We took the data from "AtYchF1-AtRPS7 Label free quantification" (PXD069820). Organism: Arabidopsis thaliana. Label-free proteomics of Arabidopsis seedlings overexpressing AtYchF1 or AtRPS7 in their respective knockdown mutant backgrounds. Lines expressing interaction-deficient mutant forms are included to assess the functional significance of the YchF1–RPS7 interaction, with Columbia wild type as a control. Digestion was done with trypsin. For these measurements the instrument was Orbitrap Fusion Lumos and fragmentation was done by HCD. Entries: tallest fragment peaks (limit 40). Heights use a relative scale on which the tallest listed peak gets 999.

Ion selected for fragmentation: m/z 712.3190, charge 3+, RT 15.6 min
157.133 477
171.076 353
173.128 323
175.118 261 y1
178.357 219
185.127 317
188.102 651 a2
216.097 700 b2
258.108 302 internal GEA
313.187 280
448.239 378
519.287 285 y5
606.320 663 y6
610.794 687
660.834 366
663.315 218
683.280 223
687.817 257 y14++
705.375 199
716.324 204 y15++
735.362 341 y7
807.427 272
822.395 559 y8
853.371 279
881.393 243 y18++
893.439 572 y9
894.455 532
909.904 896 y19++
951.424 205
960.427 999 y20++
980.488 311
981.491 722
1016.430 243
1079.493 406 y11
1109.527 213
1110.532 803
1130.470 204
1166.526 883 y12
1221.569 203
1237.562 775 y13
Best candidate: NTTGGSWGHASGEASESSASVR (almost certain)
Modifications: none
Formula: C85H131N29O36
Monoisotopic mass: 2133.9312 Da
Measured neutral mass: 2133.935 Da